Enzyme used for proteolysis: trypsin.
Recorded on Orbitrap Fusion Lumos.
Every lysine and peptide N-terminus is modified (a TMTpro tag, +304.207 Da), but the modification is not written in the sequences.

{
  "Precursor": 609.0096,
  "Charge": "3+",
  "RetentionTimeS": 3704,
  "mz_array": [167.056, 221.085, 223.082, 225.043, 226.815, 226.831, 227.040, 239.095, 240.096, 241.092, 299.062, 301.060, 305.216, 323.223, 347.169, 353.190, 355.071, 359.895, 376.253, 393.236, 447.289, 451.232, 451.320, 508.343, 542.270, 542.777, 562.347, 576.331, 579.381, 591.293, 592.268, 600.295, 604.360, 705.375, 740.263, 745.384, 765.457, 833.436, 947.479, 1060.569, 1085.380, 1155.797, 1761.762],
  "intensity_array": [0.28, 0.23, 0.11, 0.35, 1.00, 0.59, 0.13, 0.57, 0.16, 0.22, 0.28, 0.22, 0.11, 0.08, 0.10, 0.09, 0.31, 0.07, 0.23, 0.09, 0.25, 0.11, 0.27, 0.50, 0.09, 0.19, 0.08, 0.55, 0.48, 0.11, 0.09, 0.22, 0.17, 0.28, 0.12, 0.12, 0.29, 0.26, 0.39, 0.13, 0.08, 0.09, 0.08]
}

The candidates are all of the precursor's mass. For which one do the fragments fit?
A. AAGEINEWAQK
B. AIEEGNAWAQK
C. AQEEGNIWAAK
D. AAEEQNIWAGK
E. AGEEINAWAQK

D fits best. Matching b and y ions: 4 for A, 3 for B, 2 for C, 11 for D and 3 for E.

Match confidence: confident, 99%
Explained peaks: cleaved tag (305.216), b1+ (376.253), b2+ (447.289), y1+ (451.320), y2+ (508.343), internal QNIW (542.270), y3-NH3+ (562.347), b3+ (576.331), y3+ (579.381), b4+ (705.375), y4+ (765.457), b5+ (833.436), b6+ (947.479), b7+ (1060.569)